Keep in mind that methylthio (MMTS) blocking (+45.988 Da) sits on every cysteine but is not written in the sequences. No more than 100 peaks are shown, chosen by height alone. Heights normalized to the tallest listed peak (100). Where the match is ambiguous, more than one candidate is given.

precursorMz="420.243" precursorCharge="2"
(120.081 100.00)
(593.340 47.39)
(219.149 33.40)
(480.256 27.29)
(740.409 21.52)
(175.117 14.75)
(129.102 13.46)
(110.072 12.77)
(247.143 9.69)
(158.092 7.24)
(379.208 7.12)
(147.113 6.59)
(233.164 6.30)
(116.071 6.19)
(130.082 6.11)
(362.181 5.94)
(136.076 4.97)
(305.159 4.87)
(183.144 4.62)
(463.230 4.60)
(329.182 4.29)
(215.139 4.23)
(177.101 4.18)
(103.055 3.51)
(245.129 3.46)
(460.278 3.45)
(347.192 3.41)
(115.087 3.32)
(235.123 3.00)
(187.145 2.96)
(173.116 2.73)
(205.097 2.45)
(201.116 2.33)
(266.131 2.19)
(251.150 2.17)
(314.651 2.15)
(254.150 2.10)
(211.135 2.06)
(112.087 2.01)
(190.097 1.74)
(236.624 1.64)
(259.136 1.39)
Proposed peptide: VFLTGFR
Assignment confidence: 99%
Close rivals: nothing close
Modified residues: none
Chemical formula: C41H62N10O9
Bond coverage: 5 of 6
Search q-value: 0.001
Source protein: Endolytic peptidoglycan transglycosylase RlpA (rlpA, Q9PHM1)
Location: 247-253
Assigned peaks: 120.081 -> imm. F; 593.340 -> y5; 219.149 -> a2; 480.256 -> y4; 740.409 -> y6; 175.117 -> y1; 247.143 -> b2; 158.092 -> y1-NH3; 379.208 -> y3; 362.181 -> y3-NH3; 305.159 -> y2-NH3; 463.230 -> y4-NH3; 215.139 -> LT internal; 177.101 -> GF-CO internal; 187.145 -> LT-CO internal; 205.097 -> GF internal; 112.087 -> imm. R-NH3

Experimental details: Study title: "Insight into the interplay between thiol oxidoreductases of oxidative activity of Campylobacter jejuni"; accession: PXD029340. Sampled organism(s): Campylobacter jejuni subsp. jejuni 81116. Sample conditions: strain: 81116; genome: CP000814; material: cells; extract: periplasmic proteins (osmotic shock, TCA precipitation); medium: BHI with 5% fetal bovine serum; time: 16-18 h; setting: microaerobic, 37 °C. Digestion was done with trypsin. The mass spectrometer was Q Exactive.